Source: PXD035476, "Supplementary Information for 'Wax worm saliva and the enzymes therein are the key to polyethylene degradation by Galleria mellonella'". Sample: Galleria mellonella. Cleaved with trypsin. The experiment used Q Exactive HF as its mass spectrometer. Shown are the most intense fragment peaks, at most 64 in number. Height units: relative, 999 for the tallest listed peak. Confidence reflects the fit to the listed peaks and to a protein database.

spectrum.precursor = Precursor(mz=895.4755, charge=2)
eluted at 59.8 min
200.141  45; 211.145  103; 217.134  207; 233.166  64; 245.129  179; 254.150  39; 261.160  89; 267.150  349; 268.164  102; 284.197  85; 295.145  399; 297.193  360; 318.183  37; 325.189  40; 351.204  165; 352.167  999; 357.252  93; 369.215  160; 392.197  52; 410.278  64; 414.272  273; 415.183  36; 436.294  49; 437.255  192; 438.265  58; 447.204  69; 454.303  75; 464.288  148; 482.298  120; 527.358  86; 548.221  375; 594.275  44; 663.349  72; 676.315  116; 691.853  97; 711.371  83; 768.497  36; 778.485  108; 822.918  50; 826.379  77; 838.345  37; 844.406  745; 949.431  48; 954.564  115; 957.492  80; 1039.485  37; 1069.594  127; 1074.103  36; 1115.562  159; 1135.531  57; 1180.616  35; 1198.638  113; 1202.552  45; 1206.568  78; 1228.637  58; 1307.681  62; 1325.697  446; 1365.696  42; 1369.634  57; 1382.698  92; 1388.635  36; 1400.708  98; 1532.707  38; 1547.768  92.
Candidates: {"FFGLPLGTIPAKPSTED": "secure, 99%"}
Modifications: none; Chemical formula: C84H128N18O25; Monoisotopic mass: 1788.9298 Da; Precursor mass error: +3.7 ppm; Intensity explained: 57%; Bond coverage: 9 of 16; Organism: Galleria mellonella; Termini: one end was not made by the enzyme; Order not shown by the fragments: G7-T8, P10-A11, P13-D17
Annotation: 548.221 = y5+ | 676.315 = y6+ | 844.406 = y8+ | 957.492 = y9+ | 1115.562 = y11+ | 1228.637 = y12+ | 1325.697 = y13+ | 663.349 = y13++ | 295.145 = b2+ | 352.167 = b3+ | 1307.681 = y13-H2O+ | 267.150 = a2+ | 200.141 = internal AK | 211.145 = internal LP | 268.164 = internal GLP | 297.193 = internal PAK | 318.183 = internal FGL | 369.215 = internal PLGT | 410.278 = internal IPAK | 415.183 = internal PSTE | 482.298 = internal PLGTI